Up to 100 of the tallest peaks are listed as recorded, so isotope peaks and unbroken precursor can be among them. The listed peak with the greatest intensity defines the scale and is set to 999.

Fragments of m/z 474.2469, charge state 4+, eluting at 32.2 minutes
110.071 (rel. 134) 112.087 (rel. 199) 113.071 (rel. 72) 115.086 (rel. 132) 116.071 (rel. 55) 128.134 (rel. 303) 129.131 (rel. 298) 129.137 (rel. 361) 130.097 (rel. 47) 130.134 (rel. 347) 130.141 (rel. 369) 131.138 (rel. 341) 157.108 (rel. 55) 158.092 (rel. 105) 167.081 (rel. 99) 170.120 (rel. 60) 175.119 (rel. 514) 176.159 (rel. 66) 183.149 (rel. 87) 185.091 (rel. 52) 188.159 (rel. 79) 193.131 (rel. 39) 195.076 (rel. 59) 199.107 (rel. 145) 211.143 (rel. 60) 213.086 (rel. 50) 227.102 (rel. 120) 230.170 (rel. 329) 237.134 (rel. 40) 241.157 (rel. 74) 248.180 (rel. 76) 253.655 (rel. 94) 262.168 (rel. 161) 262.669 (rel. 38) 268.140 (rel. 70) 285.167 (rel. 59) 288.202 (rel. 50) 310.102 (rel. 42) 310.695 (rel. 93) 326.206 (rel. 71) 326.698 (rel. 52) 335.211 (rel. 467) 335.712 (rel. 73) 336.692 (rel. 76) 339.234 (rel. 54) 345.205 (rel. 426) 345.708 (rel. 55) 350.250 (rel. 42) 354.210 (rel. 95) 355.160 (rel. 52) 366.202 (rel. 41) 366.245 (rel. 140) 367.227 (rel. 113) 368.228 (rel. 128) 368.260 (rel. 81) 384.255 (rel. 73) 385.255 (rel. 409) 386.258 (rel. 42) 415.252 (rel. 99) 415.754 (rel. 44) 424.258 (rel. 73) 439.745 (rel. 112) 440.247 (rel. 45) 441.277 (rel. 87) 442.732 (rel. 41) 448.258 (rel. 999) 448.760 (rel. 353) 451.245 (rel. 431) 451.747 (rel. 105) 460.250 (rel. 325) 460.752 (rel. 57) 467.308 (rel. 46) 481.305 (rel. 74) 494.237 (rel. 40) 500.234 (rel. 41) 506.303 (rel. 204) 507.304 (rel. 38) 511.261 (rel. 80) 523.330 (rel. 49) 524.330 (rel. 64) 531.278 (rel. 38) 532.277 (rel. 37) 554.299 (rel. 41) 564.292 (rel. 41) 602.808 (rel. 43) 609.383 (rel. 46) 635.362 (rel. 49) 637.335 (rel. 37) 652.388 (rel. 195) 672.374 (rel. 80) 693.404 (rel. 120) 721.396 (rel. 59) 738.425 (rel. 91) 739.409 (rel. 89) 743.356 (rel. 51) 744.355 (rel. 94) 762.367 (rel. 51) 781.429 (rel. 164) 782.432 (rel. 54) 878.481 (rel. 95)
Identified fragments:
  175.119 y1
  288.202 y2
  385.255 y3
  193.131 y3 2+
  335.211 y5 2+
  448.258 y7 2+
  554.299 y9 2+
  367.227 b1
  523.330 b2
  262.168 b2 2+
  310.695 b3 2+
  500.234 b6 2+
  157.108 y1-H2O
  158.092 y1-NH3
  368.228 y3-NH3
  524.330 y4-NH3
  652.388 y5-NH3
  326.698 y5-NH3 2+
  781.429 y6-NH3
  878.481 y7-NH3
  439.745 y7-NH3 2+
  637.335 y11-H3PO4 2+
  506.303 b2-NH3
  253.655 b2-NH3 2+
  345.205 b4-H3PO4 2+
  451.245 b6-H3PO4 2+
  564.292 b8-H3PO4 2+
  339.234 a1
  183.149 int(PL-CO)
  185.091 int(PD-CO)
  199.107 int(PE-CO)
  211.143 int(PL)
  213.086 int(PD)
  227.102 int(PE)
  285.167 int(QR)
  355.160 int(PEQ)
  511.261 int(PEQR)
  721.396 int(PEQRPL)
  110.071 Imm-H
  112.087 Imm-R-NH3
  230.170 whole tag
  128.134 tag reporter
  129.131 tag reporter
  129.137 tag reporter
  130.134 tag reporter
  130.141 tag reporter
  131.138 tag reporter
  262.669 b2 2+ isotope
  335.712 y5 2+ isotope
  345.708 b4-H3PO4 2+ isotope
  386.258 y3 isotope
  440.247 y7-NH3 2+ isotope
  448.760 y7 2+ isotope
  451.747 b6-H3PO4 2+ isotope
  507.304 b2-NH3 isotope
  782.432 y6-NH3 isotope
Matches:
  (tmt)-HRPS(ph)PDPEQRPLR - 99%
Elemental formula: C75[13C]4H130N26[15N]O25P | Calculated monoisotopic mass: 1892.9573 Da | Precursor mass error: +0.6 ppm | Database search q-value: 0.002 | Neutral mass: 1892.958 Da | Order taken from the database: P5-D6, P7-E8, Q9-R10

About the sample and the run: Sample organism: Homo sapiens. Recorded for this sample: strain: KKU-213; material: biliary tract cancer cells; extract: IMAC phosphopeptide enrichment. The enzyme used for digestion was trypsin. Acquired on Q Exactive.